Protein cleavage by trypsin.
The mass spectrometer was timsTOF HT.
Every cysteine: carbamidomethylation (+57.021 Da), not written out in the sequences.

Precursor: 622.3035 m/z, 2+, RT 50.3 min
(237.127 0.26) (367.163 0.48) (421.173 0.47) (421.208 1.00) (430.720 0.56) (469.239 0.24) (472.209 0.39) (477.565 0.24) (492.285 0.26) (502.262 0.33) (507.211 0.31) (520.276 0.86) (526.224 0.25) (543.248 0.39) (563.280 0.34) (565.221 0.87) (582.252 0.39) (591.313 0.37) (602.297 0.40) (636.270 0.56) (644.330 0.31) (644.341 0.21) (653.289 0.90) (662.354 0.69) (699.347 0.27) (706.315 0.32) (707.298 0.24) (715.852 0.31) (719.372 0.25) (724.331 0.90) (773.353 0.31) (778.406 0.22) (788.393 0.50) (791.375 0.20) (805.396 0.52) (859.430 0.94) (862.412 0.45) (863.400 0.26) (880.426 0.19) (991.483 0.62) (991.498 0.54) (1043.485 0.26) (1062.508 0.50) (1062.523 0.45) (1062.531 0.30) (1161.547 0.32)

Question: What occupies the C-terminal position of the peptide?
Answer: Y (tyrosine).

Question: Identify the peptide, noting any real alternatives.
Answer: VTYGVAAGSANAY
Confidence: 99%
Competing matches: none

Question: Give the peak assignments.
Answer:
367.163  y3
421.173  y4-NH3
421.208  b4
492.285  a5
502.262  b5-H2O
520.276  b5
565.221  y6-NH3
582.252  y6
591.313  b6
636.270  y7-NH3
644.341  b7-H2O
653.289  y7
662.354  b7
706.315  y8-H2O
707.298  y8-NH3
719.372  b8
724.331  y8
788.393  b9-H2O
859.430  b10-H2O
862.412  y10-H2O
863.400  y10-NH3
880.426  y10
991.483  b11
1043.485  y11
1062.523  b12

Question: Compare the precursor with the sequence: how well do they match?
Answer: Calculated m/z: 622.3013; error: +3.5 ppm.